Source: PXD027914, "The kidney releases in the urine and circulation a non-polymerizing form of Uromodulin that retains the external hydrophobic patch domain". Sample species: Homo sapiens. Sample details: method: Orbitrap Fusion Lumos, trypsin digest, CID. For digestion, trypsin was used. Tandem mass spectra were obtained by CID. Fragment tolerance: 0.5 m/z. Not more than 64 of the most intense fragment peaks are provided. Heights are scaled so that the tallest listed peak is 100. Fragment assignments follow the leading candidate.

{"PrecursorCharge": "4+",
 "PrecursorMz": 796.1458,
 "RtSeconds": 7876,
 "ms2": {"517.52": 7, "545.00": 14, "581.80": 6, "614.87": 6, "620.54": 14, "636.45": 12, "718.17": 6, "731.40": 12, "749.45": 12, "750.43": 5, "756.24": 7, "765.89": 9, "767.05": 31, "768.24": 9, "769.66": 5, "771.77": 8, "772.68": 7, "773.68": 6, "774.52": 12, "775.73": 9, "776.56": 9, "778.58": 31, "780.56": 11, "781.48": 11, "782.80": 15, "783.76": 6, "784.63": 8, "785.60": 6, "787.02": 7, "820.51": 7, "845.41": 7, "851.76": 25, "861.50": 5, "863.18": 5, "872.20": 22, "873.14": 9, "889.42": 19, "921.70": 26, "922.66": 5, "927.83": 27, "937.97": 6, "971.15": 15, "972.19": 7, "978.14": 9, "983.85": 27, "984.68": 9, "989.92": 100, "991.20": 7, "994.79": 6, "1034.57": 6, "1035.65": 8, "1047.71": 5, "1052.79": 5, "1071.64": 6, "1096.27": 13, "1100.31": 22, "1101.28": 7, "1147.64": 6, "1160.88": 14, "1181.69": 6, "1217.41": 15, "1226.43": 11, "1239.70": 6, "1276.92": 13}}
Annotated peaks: y5 = 636.45 | y6 +I = 749.45 | y7 +A = 820.51 | y14^2 = 872.20 | y15^2 +V = 921.70 | y16^2 +V = 971.15 | y17^2 +Y = 1052.79 | y18^2 +S = 1096.27 | y19^2 +E = 1160.88 | y20^2 +M = 1226.43 | y21^2 +T = 1276.92 | y21^3 = 851.76 | y22^3 +I = 889.42 | y23^3 +N[+0.9840] = 927.83 | y24^3 +W = 989.92 | b6 = 731.40 | b16^2 = 978.14 | b17^2 +D = 1035.65 | b18^2 +E = 1100.31 | b19^2 +Y = 1181.69 | b20^2 or y20-H2O^2 = 1217.41 | y6 13C = 750.43
Ranking:
* SKWN[+0.9840]ITMESYVVHTNYDEYAIFLTKK (65%)
* SKWNITMESYVVHTN[+0.9840]YDEYAIFLTKK (20%)
* something unlisted (15%)
Species: Homo sapiens
Measured neutral mass: 3180.554 Da